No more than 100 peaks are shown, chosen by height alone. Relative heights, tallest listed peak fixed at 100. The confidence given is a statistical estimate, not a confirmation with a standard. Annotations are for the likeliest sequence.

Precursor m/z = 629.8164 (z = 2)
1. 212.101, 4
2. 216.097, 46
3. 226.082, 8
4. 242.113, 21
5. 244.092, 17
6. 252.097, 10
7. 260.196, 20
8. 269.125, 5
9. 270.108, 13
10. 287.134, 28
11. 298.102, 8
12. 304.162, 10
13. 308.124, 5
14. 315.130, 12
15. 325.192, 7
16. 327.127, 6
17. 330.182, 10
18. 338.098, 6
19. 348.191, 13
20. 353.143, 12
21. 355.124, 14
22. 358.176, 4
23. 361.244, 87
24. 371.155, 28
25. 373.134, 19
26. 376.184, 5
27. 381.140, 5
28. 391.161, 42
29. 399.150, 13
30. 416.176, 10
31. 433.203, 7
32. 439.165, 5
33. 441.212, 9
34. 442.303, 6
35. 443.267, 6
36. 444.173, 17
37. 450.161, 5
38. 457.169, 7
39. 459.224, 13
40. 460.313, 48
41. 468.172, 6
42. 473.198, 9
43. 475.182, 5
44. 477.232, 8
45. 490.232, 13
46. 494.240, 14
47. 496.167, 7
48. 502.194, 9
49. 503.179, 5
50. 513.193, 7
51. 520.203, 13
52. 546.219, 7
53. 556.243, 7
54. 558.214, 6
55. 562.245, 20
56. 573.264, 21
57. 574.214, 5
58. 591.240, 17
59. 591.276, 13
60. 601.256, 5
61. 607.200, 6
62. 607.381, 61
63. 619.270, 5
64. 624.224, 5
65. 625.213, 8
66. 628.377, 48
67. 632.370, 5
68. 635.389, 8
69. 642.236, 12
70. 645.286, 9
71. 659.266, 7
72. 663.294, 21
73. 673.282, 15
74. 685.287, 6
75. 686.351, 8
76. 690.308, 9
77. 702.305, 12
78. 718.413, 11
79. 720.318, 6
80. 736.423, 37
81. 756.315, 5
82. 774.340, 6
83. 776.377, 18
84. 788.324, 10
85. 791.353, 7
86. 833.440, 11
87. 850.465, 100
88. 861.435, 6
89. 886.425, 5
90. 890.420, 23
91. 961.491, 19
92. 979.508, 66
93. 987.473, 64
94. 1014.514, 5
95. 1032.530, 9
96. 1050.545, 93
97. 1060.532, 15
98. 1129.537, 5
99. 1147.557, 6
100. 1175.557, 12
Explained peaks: 987.47 is y(8)+ | 287.13 is y(2)-NH3+ | 890.42 is y(7)+ | 663.29 is y(5)+ | 562.25 is y(4)+ | 776.38 is y(6)+ | 494.24 is y(8)++ | 416.18 is y(3)-NH3+ | 304.16 is y(2)+ | 645.29 is y(5)-H2O+ | 433.20 is y(3)+
Candidate: ASLPNLTEEER
Match confidence: 90%
Chemical formula: C52H87N15O21; Calculated mass: 1257.6201 Da; Share of listed intensity explained: 14%; Backbone bonds with an ion: 7 of 10; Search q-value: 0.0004; Measured neutral mass: 1257.618 Da; Order not fixed by the main ion series: A1-L3, E10-R11

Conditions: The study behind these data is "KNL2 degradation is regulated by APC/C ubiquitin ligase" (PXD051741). The sample was prepared from Arabidopsis thaliana. The sample: extract: IgG bead affinity purification, in-gel tryptic digest. enzyme=trypsin. Acquisition was done on maXis.